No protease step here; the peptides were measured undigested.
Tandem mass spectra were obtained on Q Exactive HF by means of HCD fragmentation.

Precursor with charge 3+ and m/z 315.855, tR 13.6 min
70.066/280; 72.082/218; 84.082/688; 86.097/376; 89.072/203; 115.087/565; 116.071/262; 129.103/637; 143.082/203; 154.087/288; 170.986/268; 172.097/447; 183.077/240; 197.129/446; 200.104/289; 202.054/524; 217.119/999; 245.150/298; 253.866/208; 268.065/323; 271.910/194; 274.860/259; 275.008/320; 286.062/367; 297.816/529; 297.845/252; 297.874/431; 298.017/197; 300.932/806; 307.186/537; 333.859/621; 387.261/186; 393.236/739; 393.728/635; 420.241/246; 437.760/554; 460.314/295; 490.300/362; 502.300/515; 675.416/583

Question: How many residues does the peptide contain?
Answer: Length: 9 residues.

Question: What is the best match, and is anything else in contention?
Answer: AAQGKTRTL, 0.98

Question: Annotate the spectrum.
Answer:
| m/z | ion |
|---|---|
| 490.300 | y4+ |
| 675.416 | y6+ |
| 437.760 | y8++ |
| 143.082 | b2+ |
| 393.236 | y7-H2O++ |
| 393.728 | y7-NH3++ |
| 115.087 | a2+ |
| 84.082 | Imm-K-NH3 |
| 86.097 | Imm-L/I |